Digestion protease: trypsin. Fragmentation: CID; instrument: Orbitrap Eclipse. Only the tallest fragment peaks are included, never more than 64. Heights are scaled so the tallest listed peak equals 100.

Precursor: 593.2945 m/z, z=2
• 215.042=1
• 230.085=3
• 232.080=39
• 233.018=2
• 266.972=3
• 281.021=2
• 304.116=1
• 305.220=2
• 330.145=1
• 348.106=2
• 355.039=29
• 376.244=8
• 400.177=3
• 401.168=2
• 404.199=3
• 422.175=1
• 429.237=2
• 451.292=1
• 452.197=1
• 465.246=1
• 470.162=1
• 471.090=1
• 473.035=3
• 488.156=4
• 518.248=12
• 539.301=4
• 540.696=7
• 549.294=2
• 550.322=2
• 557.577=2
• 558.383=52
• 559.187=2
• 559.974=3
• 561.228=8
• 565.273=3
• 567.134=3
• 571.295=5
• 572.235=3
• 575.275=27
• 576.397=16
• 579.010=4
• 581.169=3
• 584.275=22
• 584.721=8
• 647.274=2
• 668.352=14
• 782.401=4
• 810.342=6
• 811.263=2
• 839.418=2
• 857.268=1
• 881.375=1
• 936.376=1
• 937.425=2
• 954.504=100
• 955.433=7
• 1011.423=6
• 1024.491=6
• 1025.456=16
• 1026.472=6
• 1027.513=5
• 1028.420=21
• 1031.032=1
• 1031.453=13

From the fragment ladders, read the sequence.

Neutral mass 1184.574 Da (precursor m/z 593.2945, 2+).

y series, reading in from the C-terminus, initial value water plus a proton (19.018):
y? 404.199: +385.181 = a gap of unknown composition
y? 518.248: +114.049 = N
y? 647.274: +129.026 = E
y? 810.342: +163.068 = Y
MH+ minus the last y ion: 375.24 = A with the terminal +304.21

Take a proton (1.007) as the start and read the b series from the N-terminus:
b1 376.244: +375.237 = A with the terminal +304.21
b2 539.301: +163.057 = Y
b3 668.352: +129.051 = E
b4 782.401: +114.049 = N
b5 839.418: +57.017 = G
Delta mass, final b ion to full peptide (MH+ minus water): 328.15 = a gap of unknown composition

The steps fix [TMTpro]-AYENG[328.15 Da], where a mass stands for residues that they leave open.

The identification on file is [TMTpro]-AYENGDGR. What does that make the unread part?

The gap of 328.15 is DGR, calculated 328.150.
Peptide mass: 1184.575 Da (calculated).

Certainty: 0.99
Peaks accounted for: 584.275 = p-H2O++, 668.352 = b3, 518.248 = y5, 376.244 = b1, 810.342 = y7, 539.301 = b2, 782.401 = b4, 404.199 = y4, 839.418 = b5, 937.425 = b6-NH3, 647.274 = y6, 330.145 = y3-NH3